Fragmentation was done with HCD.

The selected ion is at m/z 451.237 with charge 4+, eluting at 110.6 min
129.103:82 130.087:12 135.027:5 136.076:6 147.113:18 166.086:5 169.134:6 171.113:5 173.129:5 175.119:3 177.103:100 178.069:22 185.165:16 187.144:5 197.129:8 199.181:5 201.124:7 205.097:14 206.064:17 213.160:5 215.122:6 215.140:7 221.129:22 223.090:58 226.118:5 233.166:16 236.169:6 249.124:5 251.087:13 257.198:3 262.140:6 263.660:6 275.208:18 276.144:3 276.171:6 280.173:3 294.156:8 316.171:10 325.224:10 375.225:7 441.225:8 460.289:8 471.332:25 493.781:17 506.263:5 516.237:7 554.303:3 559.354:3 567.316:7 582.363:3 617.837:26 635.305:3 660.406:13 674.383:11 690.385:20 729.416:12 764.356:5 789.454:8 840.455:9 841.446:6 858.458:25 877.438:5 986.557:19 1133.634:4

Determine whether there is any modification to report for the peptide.
Yes, this peptide carries carbamidomethylation on C2.

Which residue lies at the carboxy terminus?
Lysine, symbol K.

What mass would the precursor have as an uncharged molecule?
(m/z − 1.00728) × 4 = 1800.919 Da.

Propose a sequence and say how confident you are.
FC[Carbamidomethyl]FITFKEEEPVKK
Probability: 0.99

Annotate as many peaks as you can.
m/z 129.103: y1-H2O
m/z 130.087: y1-NH3
m/z 147.113: y1
m/z 236.169: y4²⁺
m/z 257.198: y2-H2O
m/z 275.208: y2
m/z 325.224: int PVK
m/z 471.332: y4
m/z 493.781: y8²⁺
m/z 506.263: int TFKE
m/z 567.316: y9²⁺
m/z 582.363: y5-H2O
m/z 617.837: y10²⁺
m/z 674.383: y11²⁺
m/z 729.416: y6
m/z 840.455: y7-H2O
m/z 858.458: y7
m/z 986.557: y8
m/z 1133.634: y9

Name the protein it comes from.
Heterogeneous nuclear ribonucleoprotein D0 (HNRNPD, Q14103), residues 225 to 238.